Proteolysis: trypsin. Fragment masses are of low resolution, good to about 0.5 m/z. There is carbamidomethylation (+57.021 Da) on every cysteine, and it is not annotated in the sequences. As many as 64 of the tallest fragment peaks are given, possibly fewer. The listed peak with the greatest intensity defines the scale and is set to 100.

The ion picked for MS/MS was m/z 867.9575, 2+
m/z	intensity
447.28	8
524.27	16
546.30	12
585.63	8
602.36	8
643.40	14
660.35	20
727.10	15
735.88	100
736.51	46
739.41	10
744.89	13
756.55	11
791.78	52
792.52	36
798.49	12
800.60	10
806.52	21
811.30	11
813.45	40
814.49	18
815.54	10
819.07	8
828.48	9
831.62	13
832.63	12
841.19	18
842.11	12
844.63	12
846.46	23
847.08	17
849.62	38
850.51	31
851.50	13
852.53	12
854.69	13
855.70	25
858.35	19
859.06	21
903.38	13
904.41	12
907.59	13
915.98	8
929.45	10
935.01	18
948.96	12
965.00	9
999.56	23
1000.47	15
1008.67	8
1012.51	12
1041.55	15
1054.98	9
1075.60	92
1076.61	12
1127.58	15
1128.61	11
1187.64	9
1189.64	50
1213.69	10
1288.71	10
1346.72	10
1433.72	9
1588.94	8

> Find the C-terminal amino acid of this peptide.
It is lysine (K).

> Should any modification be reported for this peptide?
No, there is none to report.

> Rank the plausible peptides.
VFEAVNPATGFNVEIK
Est. probability: 99%

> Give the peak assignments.
447.28 [b4+], 546.30 [b5+], 602.36 [y5+], 643.40 [b6-NH3+], 660.35 [b6+], 735.88 [y14-H2O++], 739.41 [b7-H2O+], 744.89 [y14++], 806.52 [y7+], 828.48 [b8+], 859.06 [precursor-H2O++], 907.59 [y8+], 929.45 [b9+], 1075.60 [y10+], 1076.61 [y10+ iso1], 1189.64 [y11+], 1288.71 [y12+], 1346.72 [b13+], 1588.94 [b15+]

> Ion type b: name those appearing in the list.
b4, b5, b6, b8, b9, b13 and b15.

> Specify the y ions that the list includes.
y5, y7, y8, y10, y11, y12 and y14.

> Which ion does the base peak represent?
The peak at m/z 735.88 is y14-H2O++: the last 14 residues (EAVNPATGFNVEIK), charge 2+ after loss of water.